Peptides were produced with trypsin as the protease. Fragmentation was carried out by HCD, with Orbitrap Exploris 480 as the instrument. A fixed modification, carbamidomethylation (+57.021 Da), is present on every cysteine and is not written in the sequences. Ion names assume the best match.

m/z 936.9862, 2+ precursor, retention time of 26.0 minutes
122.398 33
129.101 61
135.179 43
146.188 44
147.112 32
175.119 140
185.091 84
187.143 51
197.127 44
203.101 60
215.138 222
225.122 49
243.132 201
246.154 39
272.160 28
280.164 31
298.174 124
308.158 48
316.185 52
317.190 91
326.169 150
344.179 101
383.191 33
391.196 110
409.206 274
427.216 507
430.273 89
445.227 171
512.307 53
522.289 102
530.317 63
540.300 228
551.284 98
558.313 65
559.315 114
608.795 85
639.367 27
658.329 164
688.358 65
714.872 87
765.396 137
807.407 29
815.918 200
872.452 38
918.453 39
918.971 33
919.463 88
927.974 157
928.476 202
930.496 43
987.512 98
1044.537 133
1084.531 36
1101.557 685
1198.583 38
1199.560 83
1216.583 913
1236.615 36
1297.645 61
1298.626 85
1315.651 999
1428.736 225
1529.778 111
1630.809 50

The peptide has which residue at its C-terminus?
Arginine, i.e. R.

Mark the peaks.
  175.119 y1 +R
  246.154 y2 +A
  317.190 y3 +A
  430.273 y4 +I
  559.315 y5 +E
  688.358 y6 +E
  930.496 y8 +NK
  987.512 y9 +G
  1044.537 y10 +G
  1101.557 y11 +G
  551.284 y11++
  1216.583 y12 +D
  608.795 y12++
  1315.651 y13 +V
  658.329 y13++
  1428.736 y14 +I
  714.872 y14++
  1529.778 y15 +T
  765.396 y15++
  815.918 y16++ +T
  872.452 y17++ +L
  243.132 b2 +EL
  344.179 b3 +T
  445.227 b4 +T
  558.313 b5 +I
  1084.531 y11-NH3
  1198.583 y12-H2O
  1199.560 y12-NH3
  1297.645 y13-H2O
  1298.626 y13-NH3
  807.407 y16-NH3++
  225.122 b2-H2O
  326.169 b3-H2O
  427.216 b4-H2O
  540.300 b5-H2O
  639.367 b6-H2O
  215.138 a2
  316.185 a3
  530.317 a5
  927.974 parent-H2O++
  928.476 parent-NH3++
  185.091 int. TT-H2O
  203.101 int. TT

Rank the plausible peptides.
ELTTIVDGGGNKEEIAAR (confident)

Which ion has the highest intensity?
m/z: 1315.651 | Ion: y13 | Description: the last 13 residues (VDGGGNKEEIAAR), charge 1+

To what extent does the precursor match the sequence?
By calculation the m/z is 936.9867, which means an error of -0.5 ppm.

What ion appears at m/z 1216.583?
Peak m/z 1216.583 -> y12: the last 12 residues (DGGGNKEEIAAR), charge 1+.